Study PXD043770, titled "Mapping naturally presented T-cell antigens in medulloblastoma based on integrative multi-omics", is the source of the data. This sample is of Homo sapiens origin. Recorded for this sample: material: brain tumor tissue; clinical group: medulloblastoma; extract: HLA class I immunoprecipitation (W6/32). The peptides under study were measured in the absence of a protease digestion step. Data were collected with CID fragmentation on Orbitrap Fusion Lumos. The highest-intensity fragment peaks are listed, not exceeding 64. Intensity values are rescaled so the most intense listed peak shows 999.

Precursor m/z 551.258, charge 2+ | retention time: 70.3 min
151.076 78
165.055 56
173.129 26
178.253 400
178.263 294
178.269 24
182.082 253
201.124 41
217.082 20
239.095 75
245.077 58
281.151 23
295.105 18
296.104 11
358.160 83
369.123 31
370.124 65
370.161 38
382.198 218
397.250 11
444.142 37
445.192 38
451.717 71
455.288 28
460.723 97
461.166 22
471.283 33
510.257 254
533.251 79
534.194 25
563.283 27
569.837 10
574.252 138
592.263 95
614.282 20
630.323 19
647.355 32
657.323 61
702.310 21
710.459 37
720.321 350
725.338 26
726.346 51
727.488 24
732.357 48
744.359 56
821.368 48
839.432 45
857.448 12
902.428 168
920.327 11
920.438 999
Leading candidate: DEISFQTVY
Estimated confidence: confident
Theoretical neutral mass: 1100.5026 Da
Share of listed intensity explained: 64%
Precursor neutral mass: 1100.501 Da
Marked peaks:
182.08 y1 +Y
281.15 y2 +V
382.20 y3 +T
510.26 y4 +Q
657.32 y5 +F
744.36 y6 +S
857.45 y7 +I
245.08 b2 +DE
358.16 b3 +I
445.19 b4 +S
592.26 b5 +F
720.32 b6 +Q
821.37 b7 +T
920.44 b8 +V
726.35 y6-H2O
839.43 y7-H2O
574.25 b5-H2O
702.31 b6-H2O
902.43 b8-H2O
217.08 a2
173.13 int IS-CO
201.12 int IS